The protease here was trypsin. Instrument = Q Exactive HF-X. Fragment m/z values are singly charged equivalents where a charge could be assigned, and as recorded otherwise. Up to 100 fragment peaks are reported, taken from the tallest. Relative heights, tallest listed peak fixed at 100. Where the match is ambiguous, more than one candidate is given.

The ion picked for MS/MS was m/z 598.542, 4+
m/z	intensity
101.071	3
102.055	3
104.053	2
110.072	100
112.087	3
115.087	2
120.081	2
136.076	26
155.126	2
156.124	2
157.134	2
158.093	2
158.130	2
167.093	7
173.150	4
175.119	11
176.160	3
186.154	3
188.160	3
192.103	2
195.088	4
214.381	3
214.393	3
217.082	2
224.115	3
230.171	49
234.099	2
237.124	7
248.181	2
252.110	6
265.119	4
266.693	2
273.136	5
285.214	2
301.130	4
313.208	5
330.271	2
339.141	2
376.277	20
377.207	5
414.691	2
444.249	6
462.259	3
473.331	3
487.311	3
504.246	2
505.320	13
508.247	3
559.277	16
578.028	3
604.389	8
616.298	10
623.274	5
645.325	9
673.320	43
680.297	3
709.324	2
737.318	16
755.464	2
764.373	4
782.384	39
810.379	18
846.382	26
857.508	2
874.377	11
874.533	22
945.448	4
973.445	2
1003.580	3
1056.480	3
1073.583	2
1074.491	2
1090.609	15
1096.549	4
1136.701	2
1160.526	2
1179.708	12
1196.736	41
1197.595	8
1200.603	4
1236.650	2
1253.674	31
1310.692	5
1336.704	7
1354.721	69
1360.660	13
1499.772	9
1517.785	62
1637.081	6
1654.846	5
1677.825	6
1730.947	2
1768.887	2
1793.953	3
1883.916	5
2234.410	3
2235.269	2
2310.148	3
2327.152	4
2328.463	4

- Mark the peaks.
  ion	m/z
y1	376.28
y2	505.32
y3	604.39
y5	874.53
y6	1003.58
y7	1090.61
y8	1253.67
y9	1354.72
y10	1517.79
y11	1654.85
y13	1768.89
y14	1883.92
b1	377.21
b2	508.25
b3	623.27
b4	680.30
b5	737.32
b6	874.38
y2-H2O	487.31
y5-NH3	857.51
y7-NH3	1073.58
y8-NH3	1236.65
y9-H2O	1336.70
y10-H2O	1499.77
b2-CH4SO	444.25
b3-CH4SO	559.28
b4-CH4SO	616.30
b5-CH4SO	673.32
b6-CH4SO	810.38
b7-CH4SO	973.45
b8-CH4SO	1074.49
a5	709.32
a6	846.38
int GH-CO	167.09
int GH	195.09
int SE	217.08
int YT-CO	237.12
int GGH	252.11
int YT	265.12
int HY-CO	273.14
int HY	301.13
immonium E	102.06
immonium M	104.05
immonium H	110.07
immonium R-NH3	112.09
immonium Y	136.08
intact tag	230.17

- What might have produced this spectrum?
  [+229.1629]-M[+15.9949]MN[+0.9840]GGHYTYSENRVEK[+229.1629] 95%

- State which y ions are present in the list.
  y1, y2, y3, y5, y6, y7, y8, y9, y10, y11, y13 and y14.

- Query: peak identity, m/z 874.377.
  mz=874.377; ion=b6; description=the first 6 residues (MMNGGH), charge 1+

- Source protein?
  Parkinson disease protein 7 (PARK7, Q99497), residues 133 to 148.

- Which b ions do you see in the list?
  b1, b2, b3, b4, b5 and b6.